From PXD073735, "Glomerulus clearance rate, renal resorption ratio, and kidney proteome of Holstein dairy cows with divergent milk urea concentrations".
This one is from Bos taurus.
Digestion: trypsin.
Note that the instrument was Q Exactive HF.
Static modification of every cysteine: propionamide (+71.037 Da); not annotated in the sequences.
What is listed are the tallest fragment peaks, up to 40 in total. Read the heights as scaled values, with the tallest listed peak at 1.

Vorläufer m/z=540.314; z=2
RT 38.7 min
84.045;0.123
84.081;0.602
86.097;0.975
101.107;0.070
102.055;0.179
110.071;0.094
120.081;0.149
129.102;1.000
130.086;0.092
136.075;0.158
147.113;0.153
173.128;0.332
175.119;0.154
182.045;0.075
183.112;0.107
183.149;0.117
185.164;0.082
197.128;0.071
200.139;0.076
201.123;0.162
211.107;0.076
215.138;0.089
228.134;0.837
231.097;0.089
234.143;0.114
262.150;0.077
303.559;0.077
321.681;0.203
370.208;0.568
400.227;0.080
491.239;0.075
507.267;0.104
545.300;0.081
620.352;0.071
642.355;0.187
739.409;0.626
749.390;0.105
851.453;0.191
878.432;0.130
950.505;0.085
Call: INIPPPSVSR
Est. probability: 99%
Lower-ranked matches: nothing close
PTMs: none | Molecular formula: C48H82N14O14 | Calculated mass: 1078.6135 Da | Intensity explained: 45% | Cleavages seen: 6 of 9 | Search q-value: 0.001 | Protein: Vigilin (HDLBP, A0A3Q1NND0) | Position in protein: 256-265 | Measured neutral mass: 1078.613 Da | Order not fixed by the main ion series: I1-N2, P6-V8
Labelled peaks:
  86.097 immonium L/I
  228.134 b(2)
  739.409 y(7)
  370.208 y(7)(2+)
  321.681 y(6)(2+)
  642.355 y(6)
  175.119 y(1)
  545.300 y(5)
  262.150 y(2)
  200.139 a(2)
  211.107 b(2)-NH3